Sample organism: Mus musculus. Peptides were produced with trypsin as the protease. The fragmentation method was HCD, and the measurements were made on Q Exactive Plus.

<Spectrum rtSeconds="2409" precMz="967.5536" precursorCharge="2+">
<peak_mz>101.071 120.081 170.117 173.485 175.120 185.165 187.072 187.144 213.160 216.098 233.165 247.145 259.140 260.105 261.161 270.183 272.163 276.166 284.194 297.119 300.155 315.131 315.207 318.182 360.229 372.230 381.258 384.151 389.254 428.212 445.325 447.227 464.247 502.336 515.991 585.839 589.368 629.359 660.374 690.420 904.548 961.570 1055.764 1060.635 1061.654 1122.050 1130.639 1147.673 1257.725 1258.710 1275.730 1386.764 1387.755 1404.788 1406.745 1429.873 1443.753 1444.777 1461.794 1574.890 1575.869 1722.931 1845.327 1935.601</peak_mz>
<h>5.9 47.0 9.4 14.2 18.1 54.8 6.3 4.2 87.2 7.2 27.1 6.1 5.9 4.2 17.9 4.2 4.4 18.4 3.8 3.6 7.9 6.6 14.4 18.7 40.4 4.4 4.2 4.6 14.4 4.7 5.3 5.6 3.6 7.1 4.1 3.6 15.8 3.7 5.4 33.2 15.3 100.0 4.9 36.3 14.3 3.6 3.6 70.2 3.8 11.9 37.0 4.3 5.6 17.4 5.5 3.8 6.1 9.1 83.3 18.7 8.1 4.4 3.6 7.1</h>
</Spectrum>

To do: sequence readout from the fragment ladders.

Precursor at m/z 967.5536 and 2+, hence neutral mass 1933.093 Da.

Here is the y series, read from the C-terminus and starting from water plus a proton (19.018):
y1 175.120: +156.102 = R
y2 276.166: +101.046 = T
y3 389.254: +113.088 = L/I
y4 502.336: +113.082 = L/I
y5 589.368: +87.032 = S
y6 690.420: +101.052 = T
y 904.548: +214.128 = a gap that fits L/I + T (order open)
y 961.570: +57.022 = G
y 1060.635: +99.065 = V
y 1147.673: +87.038 = S
y 1275.730: +128.057 = Q
y 1461.794: +186.064 = a gap that fits W, or A + D, or E + G (order open)
y 1574.890: +113.096 = L/I
From the last y ion to the whole peptide (MH+): 359.21 = a gap of unknown composition

The b series goes from the N-terminus, and its starting value is a proton (1.007):
b2 213.160: +212.153 = a gap that fits L/I + V (order open)
b3 360.229: +147.069 = F

Combined: [gap 212.153]FL[gap 186.064]QSVG[gap 214.128]TSLLTR. These steps give only the mass of each gap. L is written for L/I.

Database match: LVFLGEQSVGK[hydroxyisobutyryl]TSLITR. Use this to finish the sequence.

LV accounts for the 212.153 gap (calc. 212.152).
GE accounts for the 186.064 gap (calc. 186.064).
K[hydroxyisobutyryl] accounts for the 214.128 gap (calc. 214.132).
Total: 1933.088 Da calculated, 1933.093 Da from the precursor.

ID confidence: good
Annotated peaks:
175.120  y1
276.166  y2
389.254  y3
502.336  y4
589.368  y5
690.420  y6
904.548  y7
961.570  y8
1060.635  y9
1147.673  y10
1275.730  y11
1461.794  y13
1574.890  y14
213.160  b2
360.229  b3
259.140  y2-17
1130.639  y10-17
1257.725  y11-18
1258.710  y11-17
629.359  y11-18^2
1386.764  y12-18
1387.755  y12-17
1444.777  y13-17
185.165  a2
187.072  GE internal
216.098  QS internal
233.165  FL-28 internal
247.145  VF internal
261.161  FL internal
272.163  GK[hydroxyisobutyryl] internal
297.119  GEQ-18 internal
300.155  LGE internal
315.131  GEQ internal
318.182  FLG internal
428.212  LGEQ internal
447.227  FLGE internal
101.071  immonium Q
120.081  immonium F